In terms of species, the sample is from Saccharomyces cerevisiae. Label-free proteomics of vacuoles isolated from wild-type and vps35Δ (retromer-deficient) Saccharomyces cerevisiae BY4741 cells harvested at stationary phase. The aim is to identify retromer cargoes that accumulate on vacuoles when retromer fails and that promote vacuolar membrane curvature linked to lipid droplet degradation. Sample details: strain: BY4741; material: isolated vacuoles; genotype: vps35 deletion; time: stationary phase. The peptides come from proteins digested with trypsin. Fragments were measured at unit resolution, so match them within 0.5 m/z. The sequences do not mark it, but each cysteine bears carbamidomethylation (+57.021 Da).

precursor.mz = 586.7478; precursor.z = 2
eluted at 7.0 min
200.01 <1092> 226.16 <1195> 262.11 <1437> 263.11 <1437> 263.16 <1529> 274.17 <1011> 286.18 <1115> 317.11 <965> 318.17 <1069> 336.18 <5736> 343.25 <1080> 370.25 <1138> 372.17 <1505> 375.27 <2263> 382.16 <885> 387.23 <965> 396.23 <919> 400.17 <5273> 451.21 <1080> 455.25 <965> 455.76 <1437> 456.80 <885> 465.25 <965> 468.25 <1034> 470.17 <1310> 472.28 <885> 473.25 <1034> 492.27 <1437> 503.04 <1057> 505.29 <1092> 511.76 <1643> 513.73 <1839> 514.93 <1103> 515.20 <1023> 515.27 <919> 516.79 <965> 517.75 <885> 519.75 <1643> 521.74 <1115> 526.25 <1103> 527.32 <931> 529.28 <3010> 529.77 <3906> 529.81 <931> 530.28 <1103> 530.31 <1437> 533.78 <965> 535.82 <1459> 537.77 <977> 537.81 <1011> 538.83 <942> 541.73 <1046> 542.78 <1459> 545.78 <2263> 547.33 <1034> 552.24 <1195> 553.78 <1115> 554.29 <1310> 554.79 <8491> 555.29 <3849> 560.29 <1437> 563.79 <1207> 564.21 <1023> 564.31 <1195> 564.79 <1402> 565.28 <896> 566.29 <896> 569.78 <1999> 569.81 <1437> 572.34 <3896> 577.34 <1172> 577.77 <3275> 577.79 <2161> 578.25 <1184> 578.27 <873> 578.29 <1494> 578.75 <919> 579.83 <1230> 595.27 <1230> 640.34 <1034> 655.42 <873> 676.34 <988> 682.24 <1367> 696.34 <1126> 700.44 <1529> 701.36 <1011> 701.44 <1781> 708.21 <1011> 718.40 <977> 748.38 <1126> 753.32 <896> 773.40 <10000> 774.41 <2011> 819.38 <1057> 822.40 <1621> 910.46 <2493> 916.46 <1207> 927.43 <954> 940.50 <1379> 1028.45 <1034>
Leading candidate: DM[Oxidation]HPGEDIDK
Assignment confidence: high
PTMs: oxidation on M2 | Formula: C47H73N13O20S | Share of listed intensity explained: 24% | Cleavages seen: 7 of 9 | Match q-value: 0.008 | Order not fixed by the main ion series: E6-D7, D9-K10
Fragment ions:
* 262.11 = y2
* 263.16 = b2
* 372.17 = a3
* 375.27 = y3
* 382.16 = b3-H2O
* 400.17 = b3
* 472.28 = y4-H2O
* 473.25 = y4-NH3
* 529.28 = y9 2+
* 554.29 = b5
* 577.77 = prec-H2O 2+
* 676.34 = y6
* 773.40 = y7
* 774.41 = y7 isotope
* 910.46 = y8